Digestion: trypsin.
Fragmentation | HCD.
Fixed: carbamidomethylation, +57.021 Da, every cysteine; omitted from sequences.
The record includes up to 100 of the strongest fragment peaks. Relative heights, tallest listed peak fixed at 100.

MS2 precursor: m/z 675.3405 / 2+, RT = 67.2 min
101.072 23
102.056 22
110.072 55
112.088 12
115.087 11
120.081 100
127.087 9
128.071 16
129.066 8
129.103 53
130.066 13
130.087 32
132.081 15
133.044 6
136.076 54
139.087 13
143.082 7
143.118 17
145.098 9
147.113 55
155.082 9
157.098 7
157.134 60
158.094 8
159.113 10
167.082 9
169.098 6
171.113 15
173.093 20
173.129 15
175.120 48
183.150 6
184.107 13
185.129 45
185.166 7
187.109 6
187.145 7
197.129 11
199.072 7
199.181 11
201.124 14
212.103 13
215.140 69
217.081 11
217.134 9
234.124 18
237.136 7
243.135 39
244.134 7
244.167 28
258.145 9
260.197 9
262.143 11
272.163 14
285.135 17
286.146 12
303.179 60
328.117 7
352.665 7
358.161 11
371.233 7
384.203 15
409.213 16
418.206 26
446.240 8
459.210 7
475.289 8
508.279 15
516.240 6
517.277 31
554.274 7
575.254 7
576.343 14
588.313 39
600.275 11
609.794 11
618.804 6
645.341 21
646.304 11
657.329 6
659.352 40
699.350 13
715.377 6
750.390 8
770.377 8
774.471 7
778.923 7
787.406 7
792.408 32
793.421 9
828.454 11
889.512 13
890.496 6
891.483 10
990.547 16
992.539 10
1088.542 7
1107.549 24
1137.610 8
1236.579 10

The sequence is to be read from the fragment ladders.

The precursor ion at m/z 675.3405 carries charge 2+, so its neutral mass is 1348.666 Da.

y series read C-terminus first; origin at water plus a proton (19.018):
y1 147.113: +128.095 = K
y2 262.143: +115.030 = D
y3 409.213: +147.070 = F
y4 508.279: +99.066 = V
y5 645.341: +137.062 = H
y6 792.408: +147.067 = F
y7 891.483: +99.075 = V
y8 992.539: +101.056 = T
y9 1107.549: +115.010 = D
y10 1236.579: +129.030 = E
MH+ exceeds the last y ion by 113.09, corresponding to L/I

b ladder from the N-terminus, baseline proton = 1.007:
b2 243.135: +242.128 = tentatively E + L/I, or K + N, order unknown
b3 358.161: +115.026 = D
b4 459.210: +101.049 = T
b ion 1088.542: +629.332 = a gap, not read here
From the last b ion to the whole peptide (MH+, less water): 243.12 = tentatively D + K, or R + S, order unknown

The matched peptide is IEDTVFHVFDK, calculated mass 1348.666 Da. The mass differences alone cannot distinguish L from I.

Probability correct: 0.99
Fragment annotation: 102.056 Imm-E; 110.072 Imm-H; 120.081 Imm-F; 129.103 y1-18; 130.087 y1-17; 147.113 y1; 215.140 a2; 243.135 b2; 262.143 y2; 358.161 b3; 384.203 internal-VFH; 409.213 y3; 446.240 y7^2; 459.210 b4; 508.279 y4; 554.274 y9^2; 609.794 y10-18^2; 618.804 y10^2; 645.341 y5; 792.408 y6; 891.483 y7; 992.539 y8; 1088.542 b9; 1107.549 y9; 1236.579 y10